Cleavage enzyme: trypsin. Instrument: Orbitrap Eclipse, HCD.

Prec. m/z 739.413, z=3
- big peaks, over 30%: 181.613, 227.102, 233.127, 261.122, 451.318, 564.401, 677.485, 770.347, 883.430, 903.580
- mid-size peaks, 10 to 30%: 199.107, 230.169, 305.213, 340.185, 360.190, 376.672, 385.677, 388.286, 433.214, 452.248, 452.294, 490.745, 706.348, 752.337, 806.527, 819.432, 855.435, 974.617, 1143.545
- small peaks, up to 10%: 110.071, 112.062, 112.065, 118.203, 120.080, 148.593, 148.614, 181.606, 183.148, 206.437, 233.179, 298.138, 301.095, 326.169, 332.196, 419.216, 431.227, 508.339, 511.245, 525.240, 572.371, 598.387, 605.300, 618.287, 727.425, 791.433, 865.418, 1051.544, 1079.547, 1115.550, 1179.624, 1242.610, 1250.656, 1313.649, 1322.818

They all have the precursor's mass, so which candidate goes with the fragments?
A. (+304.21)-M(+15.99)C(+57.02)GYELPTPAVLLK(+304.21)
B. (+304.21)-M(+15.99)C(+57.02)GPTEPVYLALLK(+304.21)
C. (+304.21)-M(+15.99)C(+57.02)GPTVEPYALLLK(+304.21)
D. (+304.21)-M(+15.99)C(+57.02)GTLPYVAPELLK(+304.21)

(D)
Count the b and y ions that match: 4 for A, 4 for B, 4 for C and 13 for D.

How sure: secure
Peak identities: internal PE-CO at 199.107, internal PE at 227.102, internal PY-CO at 233.127, internal PY at 261.122, internal APE at 298.138, whole tag at 305.213, internal PEL at 340.185, internal PYV at 360.190, internal PYVA at 431.227, y1 at 451.318, b1 at 452.248, y5++ at 452.294, y2 at 564.401, b3-CH4SO at 605.300, y3 at 677.485, b4-CH4SO at 706.348, b4-H2O at 752.337, b4 at 770.347, y4 at 806.527, b5-CH4SO at 819.432, a5 at 855.435, b5-H2O at 865.418, b5 at 883.430, y5 at 903.580, y6 at 974.617, b7-CH4SO at 1079.547, a7 at 1115.550, b7 at 1143.545, b8 at 1242.610, b9 at 1313.649